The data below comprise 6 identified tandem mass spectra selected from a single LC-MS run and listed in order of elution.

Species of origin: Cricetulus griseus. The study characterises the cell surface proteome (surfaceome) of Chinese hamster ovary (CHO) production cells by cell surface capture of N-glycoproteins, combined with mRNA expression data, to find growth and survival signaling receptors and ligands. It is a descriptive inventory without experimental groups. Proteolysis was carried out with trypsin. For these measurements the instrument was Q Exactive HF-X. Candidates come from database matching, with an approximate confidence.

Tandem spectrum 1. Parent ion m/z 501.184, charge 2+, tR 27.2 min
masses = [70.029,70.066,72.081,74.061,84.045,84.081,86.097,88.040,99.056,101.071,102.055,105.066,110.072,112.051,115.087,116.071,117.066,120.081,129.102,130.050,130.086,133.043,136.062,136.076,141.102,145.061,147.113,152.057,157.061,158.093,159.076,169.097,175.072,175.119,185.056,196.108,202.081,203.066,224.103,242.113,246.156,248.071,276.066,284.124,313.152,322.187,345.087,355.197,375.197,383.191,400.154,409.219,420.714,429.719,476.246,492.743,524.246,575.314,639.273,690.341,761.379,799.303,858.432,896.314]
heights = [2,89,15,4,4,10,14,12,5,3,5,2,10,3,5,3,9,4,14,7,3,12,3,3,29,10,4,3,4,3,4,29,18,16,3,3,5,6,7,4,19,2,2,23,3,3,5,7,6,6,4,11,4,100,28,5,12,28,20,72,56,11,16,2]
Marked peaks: {"y1 +R": 175.119, "y2 +F": 322.187, "y3 +S": 409.219, "y4 +D": 524.246, "y6 +C[+58.0055]N": 799.303, "y6^2": 400.154, "b2 +DS": 203.066, "y1-NH3": 158.093, "b2-H2O": 185.056, "a1": 88.040, "a2": 175.072, "immonium F": 120.081}
Best hit: DSC[+58.0055]NDSFR
Confidence in the match: good, 90%
Alternatives: none
Neutral mass: 1000.353 Da

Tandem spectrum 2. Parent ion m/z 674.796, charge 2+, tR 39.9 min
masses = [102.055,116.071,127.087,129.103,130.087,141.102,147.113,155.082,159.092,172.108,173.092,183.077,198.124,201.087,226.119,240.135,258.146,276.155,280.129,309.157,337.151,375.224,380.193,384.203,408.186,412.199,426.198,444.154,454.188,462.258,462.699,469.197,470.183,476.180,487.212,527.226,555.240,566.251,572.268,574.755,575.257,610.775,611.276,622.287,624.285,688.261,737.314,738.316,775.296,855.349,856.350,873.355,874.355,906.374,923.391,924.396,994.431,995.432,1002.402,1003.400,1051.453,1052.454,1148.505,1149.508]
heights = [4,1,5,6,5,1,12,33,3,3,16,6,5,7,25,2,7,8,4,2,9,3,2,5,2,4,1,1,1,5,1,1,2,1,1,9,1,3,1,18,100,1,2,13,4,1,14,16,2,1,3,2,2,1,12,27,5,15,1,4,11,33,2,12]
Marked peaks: {"y1 +K": 147.113, "y2 +E": 276.155, "y3 +V": 375.224, "y4 +S": 462.258, "y6 +NC[+58.0055]": 737.314, "y7 +W": 923.391, "y8 +A": 994.431, "y9 +G": 1051.453, "y10 +P": 1148.505, "y10^2": 574.755, "b2 +EA": 201.087, "b5 +PGA": 426.198, "y1-H2O": 129.103, "y1-NH3": 130.087, "y2-H2O": 258.146, "y7-NH3": 906.374, "b2-H2O": 183.077, "b3-H2O": 280.129, "b4-H2O": 337.151, "b5-H2O": 408.186, "a1": 102.055, "a2": 173.092, "internal APG": 226.119, "internal PGAW": 412.199, "immonium W": 159.092}
Best hit: EAPGAWNC[+58.0055]SVEK
Confidence in the match: good, 90%
Alternatives: none
Neutral mass: 1347.577 Da

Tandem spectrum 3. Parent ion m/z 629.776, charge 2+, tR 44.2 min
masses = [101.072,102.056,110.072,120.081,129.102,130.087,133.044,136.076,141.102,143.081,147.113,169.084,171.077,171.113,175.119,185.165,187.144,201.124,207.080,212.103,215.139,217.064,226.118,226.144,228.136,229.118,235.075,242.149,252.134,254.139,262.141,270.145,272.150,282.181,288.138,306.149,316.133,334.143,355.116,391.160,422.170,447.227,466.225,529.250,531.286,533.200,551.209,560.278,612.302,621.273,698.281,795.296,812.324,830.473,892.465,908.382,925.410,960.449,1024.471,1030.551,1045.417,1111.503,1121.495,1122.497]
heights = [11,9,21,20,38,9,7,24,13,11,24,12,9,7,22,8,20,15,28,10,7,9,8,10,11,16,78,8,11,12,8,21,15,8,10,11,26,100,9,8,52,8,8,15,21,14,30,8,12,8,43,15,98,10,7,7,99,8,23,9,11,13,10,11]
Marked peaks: {"y1 +K": 147.113, "y3 +C[+58.0055]N": 422.170, "y4 +E": 551.209, "y5 +F": 698.281, "y6 +N": 812.324, "y7 +I": 925.410, "y8 +V": 1024.471, "y9 +S": 1111.503, "b2 +M[+15.9949]S": 235.075, "b3 +V": 334.143, "b4 +I": 447.227, "y1-H2O": 129.102, "y1-NH3": 130.087, "y4-H2O": 533.200, "y6-NH3": 795.296, "y7-NH3": 908.382, "b2-CH4SO": 171.077, "b2-H2O": 217.064, "b3-CH4SO": 270.145, "b3-H2O": 316.133, "a2": 207.080, "a3": 306.149, "internal IN": 228.136, "internal NFE": 391.160, "immonium E": 102.056, "immonium F": 120.081}
Best hit: M[+15.9949]SVINFEC[+58.0055]NK
Confidence in the match: good, 90%
Alternatives: none
Neutral mass: 1257.537 Da

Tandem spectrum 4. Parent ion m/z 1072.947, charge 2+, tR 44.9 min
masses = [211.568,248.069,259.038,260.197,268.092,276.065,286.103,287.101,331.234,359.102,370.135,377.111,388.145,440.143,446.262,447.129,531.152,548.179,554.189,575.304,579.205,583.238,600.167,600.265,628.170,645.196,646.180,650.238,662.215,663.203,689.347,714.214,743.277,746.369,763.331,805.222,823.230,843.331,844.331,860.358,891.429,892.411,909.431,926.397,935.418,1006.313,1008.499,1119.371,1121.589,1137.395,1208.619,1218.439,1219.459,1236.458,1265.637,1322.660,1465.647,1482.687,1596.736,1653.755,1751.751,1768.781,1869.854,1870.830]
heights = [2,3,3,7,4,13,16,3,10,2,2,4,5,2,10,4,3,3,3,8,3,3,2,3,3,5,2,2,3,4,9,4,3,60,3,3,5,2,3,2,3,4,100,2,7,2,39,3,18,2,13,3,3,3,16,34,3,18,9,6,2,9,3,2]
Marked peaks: {"y2 +LK": 260.197, "y3 +A": 331.234, "y4 +D": 446.262, "y5 +E": 575.304, "y6 +N": 689.347, "y7 +G": 746.369, "y8 +Y": 909.431, "y9 +V": 1008.499, "y10 +L": 1121.589, "y11 +S": 1208.619, "y12 +G": 1265.637, "y13 +G": 1322.660, "y17": 1768.781, "y18^2 +T": 935.418, "b2 +NC[+58.0055]": 276.065, "b3 +T": 377.111, "b5 +NG": 548.179, "b6 +N": 662.215, "b7 +C[+58.0055]": 823.230, "b11": 1137.395, "b12 +V": 1236.458, "y8-H2O": 891.429, "y8-NH3": 892.411, "y17-NH3": 1751.751, "b2-NH3": 259.038, "b3-H2O": 359.102, "b5-NH3": 531.152, "b6-NH3": 645.196, "b7-H2O": 805.222, "a2": 248.069, "internal NGNC[+58.0055]": 447.129}
Best hit: NC[+58.0055]TNGNC[+58.0055]GGSLVYGNEDALK
Confidence in the match: good, 90%
Alternatives: none
Neutral mass: 2143.879 Da

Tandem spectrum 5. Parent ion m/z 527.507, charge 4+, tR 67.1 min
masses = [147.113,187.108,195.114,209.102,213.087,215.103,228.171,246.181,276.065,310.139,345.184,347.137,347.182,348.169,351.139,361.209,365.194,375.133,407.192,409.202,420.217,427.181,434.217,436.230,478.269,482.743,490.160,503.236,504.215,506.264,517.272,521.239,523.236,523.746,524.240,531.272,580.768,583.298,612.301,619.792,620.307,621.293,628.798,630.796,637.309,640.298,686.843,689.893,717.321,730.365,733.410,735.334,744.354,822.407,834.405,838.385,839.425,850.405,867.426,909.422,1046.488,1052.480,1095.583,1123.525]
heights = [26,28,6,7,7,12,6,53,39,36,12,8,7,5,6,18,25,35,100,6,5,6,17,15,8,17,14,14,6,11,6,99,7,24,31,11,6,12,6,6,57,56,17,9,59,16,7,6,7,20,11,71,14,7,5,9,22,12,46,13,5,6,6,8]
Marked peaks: {"y1 +K": 147.113, "y2 +V": 246.181, "y3 +D": 361.209, "y5 +VC[+58.0055]": 621.293, "y6 +N": 735.334, "y7 +V": 834.405, "y9 +PD": 1046.488, "y9^2": 523.746, "b3 +LNH": 365.194, "b4 +A": 436.230, "b5 +F": 583.298, "b6 +F": 730.365, "b7 +H": 867.426, "b7^2": 434.217, "b8^2 +P": 482.743, "b9^2 +P": 531.272, "b11^2 +PD": 637.309, "b12^2 +V": 686.843, "y2-H2O": 228.171, "y4-H2O": 504.215, "y6-H2O": 717.321, "b3-H2O": 347.182, "b3-NH3": 348.169, "b7-NH3": 850.405, "b11-NH3^2": 628.798, "a7": 839.425, "internal DV-CO": 187.108, "internal PP": 195.114, "internal HA": 209.102, "internal PD": 213.087, "internal DV": 215.103, "internal PPD": 310.139, "internal NVC[+58.0055]": 375.133, "internal PPPD": 407.192, "internal NVC[+58.0055]D": 490.160, "internal PPPDV": 506.264, "internal PPPDVN": 620.307}
Best hit: LNHAFFHPPPDVNVC[+58.0055]DVK
Confidence in the match: good, 90%
Alternatives: none
Neutral mass: 2105.999 Da

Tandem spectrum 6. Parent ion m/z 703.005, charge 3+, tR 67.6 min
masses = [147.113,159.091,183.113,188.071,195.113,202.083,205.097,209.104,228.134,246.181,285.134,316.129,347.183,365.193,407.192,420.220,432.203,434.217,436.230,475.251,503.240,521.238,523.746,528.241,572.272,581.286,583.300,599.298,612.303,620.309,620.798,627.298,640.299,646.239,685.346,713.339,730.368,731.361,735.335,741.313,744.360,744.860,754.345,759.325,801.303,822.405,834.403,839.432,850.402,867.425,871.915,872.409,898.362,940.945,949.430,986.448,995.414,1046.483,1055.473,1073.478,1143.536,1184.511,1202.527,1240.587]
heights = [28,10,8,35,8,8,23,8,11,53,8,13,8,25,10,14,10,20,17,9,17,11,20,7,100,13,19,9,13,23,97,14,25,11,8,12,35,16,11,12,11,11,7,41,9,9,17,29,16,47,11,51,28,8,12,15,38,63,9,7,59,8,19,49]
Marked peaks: {"y1 +K": 147.113, "y2 +V": 246.181, "y6": 735.335, "y7 +V": 834.403, "y8 +D": 949.430, "y9 +P": 1046.483, "y9^2": 523.746, "y10 +P": 1143.536, "y10^2": 572.272, "y11 +P": 1240.587, "y11^2": 620.798, "y15^2": 871.915, "y16^3 +H": 627.298, "b2 +LN": 228.134, "b3 +H": 365.193, "b4 +A": 436.230, "b5 +F": 583.300, "b6 +F": 730.368, "b7 +H": 867.425, "b7^2": 434.217, "y13-NH3^2": 754.345, "b3-H2O": 347.183, "b6-NH3": 713.339, "b7-NH3": 850.402, "a7": 839.432, "internal PP": 195.113, "internal HA": 209.104, "internal FH": 285.134, "internal PPPD": 407.192, "internal FFH": 432.203, "internal HAFF": 503.240}
Best hit: LNHAFFHPPPDVNVC[+58.0055]DVK
Confidence in the match: good, 90%
Alternatives: none
Neutral mass: 2105.993 Da